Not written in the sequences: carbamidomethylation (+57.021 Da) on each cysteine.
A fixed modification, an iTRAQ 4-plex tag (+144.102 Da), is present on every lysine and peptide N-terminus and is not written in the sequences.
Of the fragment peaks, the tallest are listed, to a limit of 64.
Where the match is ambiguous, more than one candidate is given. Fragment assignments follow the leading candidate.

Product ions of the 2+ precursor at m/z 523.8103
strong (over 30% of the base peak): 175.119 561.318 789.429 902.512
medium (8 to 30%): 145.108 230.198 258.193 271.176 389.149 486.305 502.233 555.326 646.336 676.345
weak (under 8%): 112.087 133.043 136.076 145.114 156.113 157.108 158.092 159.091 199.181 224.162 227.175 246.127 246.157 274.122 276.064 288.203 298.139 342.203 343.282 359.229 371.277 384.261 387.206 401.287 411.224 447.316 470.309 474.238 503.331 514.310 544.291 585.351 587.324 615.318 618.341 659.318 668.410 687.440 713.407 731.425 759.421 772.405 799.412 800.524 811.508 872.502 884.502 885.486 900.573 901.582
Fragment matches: 175.12 (y1+ +R), 288.20 (y2+ +L), 401.29 (y3+ +I), 561.32 (y4+ +C), 676.35 (y5+ +D), 789.43 (y6+ +I), 258.19 (b1+ +L), 371.28 (b2+ +I), 486.31 (b3+ +D), 646.34 (b4+ +C), 759.42 (b5+ +I), 872.50 (b6+ +L), 157.11 (y1-H2O+), 158.09 (y1-NH3+), 271.18 (y2-NH3+), 384.26 (y3-NH3+), 544.29 (y4-NH3+), 659.32 (y5-NH3+), 772.41 (y6-NH3+), 230.20 (a1+), 343.28 (a2+), 618.34 (a4+), 731.43 (a5+), 199.18 (IL-CO internal), 227.18 (IL internal), 246.13 (CI-CO internal), 274.12 (CI internal), 276.06 (DC internal), 387.21 (CIL internal), 389.15 (IDC internal), 502.23 (IDCI internal), 112.09 (immonium R-NH3), 133.04 (immonium C(cam)), 145.11 (whole tag)
Proposed peptide: LIDCILR
Reliability: 0.99
Formula: C43[13C]3H83N12[15N]O12S; Precursor error: -1.5 ppm; Intensity explained: 66%; Bonds covered: 6 of 6; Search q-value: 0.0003; Source protein: Tektin-4 (Tekt4, Q149S1); Species: Mus musculus; Measured neutral mass: 1045.606 Da; Order not fixed by the main ion series: none

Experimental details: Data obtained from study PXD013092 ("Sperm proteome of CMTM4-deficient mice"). Species sampled: Mus musculus. Sample details: material: sperm; itraq mix: Cmtm4 knockout and wild type. The protease here was trypsin. For these measurements the instrument was Q Exactive.